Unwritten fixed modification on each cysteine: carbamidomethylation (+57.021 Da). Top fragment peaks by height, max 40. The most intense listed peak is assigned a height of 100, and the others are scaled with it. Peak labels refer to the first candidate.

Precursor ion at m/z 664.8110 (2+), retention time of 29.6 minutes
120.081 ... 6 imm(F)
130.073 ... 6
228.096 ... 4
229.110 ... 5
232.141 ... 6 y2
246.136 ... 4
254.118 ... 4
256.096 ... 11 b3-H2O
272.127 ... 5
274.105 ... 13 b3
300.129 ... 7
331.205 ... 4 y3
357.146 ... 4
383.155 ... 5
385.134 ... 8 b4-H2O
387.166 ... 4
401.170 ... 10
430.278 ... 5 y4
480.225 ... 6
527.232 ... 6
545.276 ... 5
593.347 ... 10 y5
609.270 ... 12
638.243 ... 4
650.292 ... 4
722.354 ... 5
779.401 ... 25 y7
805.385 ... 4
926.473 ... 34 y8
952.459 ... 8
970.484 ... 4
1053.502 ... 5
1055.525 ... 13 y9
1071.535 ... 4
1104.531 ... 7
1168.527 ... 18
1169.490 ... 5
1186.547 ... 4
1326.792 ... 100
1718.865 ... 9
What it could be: {"DGTEFDAYVVGR": "almost certain"}
Precursor mass error: +2.3 ppm | Explained intensity: 33% | Backbone bonds with an ion: 7 of 11 | Protein: Protein usf (E5676_scaffold13G004370, A0A5A7T9V7) | Position in protein: 54-65 | Species: Cucumis melo | Observed mass: 1327.607 Da

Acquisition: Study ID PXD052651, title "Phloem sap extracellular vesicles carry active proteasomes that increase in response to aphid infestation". The sample material stems from Cucumis melo var. momordica. The study characterises the proteome of extracellular vesicles isolated from melon phloem sap and asks how it changes in response to aphid infestation. Vesicle samples from aphid-infested and non-infested plants were analysed; each run holds two pooled samples, with two runs per condition. Phloem sap EVs purified, processed by automated SP3 on carboxylate magnetic beads, trypsin digested; nanoLC C18 60 min gradient on TripleTOF 6600plus, data-dependent acquisition. The sample: material: phloem sap extracellular vesicles. Proteins were proteolysed with trypsin. Instrument = TripleTOF 5600.